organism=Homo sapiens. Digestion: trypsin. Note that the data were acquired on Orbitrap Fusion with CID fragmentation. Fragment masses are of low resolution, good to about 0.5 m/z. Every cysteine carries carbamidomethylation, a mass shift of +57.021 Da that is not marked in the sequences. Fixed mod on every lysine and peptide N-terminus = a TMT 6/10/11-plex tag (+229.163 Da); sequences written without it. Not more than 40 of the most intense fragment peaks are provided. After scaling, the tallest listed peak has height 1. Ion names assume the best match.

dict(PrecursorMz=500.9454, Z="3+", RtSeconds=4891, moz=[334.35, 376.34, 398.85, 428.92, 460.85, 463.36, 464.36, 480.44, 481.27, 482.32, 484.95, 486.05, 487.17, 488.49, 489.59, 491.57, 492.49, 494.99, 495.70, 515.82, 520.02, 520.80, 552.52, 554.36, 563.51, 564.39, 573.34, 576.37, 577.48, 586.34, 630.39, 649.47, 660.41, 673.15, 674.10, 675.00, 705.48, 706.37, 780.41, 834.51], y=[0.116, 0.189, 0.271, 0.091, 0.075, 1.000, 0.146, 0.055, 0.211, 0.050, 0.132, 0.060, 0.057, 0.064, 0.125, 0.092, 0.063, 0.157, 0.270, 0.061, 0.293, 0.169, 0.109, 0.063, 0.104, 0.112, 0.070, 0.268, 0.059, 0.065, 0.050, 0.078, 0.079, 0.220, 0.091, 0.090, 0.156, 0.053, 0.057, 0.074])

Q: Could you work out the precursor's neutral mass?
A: Using (m/z − 1.00728) × 3, the mass is 1499.814 Da.

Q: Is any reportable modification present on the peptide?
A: No, nothing to report.

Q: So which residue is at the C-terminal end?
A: Lysine (K).

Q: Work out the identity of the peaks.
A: [(376.34, "y1"), (463.36, "y2"), (576.37, "y3"), (705.48, "y4"), (834.51, "y5"), (481.27, "b2"), (334.35, "b3++"), (398.85, "b4++"), (520.02, "b6++"), (563.51, "b7++"), (649.47, "b3-H2O"), (554.36, "b7-H2O++"), (494.99, "precursor-H2O+++"), (464.36, "y2 isotope"), (482.32, "b2 isotope"), (577.48, "y3 isotope"), (706.37, "y4 isotope")]

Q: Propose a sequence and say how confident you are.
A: NHWEELSK (very strong, 99%)

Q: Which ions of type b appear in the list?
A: b2, b3, b4, b6 and b7.

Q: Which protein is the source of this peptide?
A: Microtubule-actin cross-linking factor 1, isoforms 1/2/3/4/5 (MACF1, Q9UPN3), residues 4887 to 4894.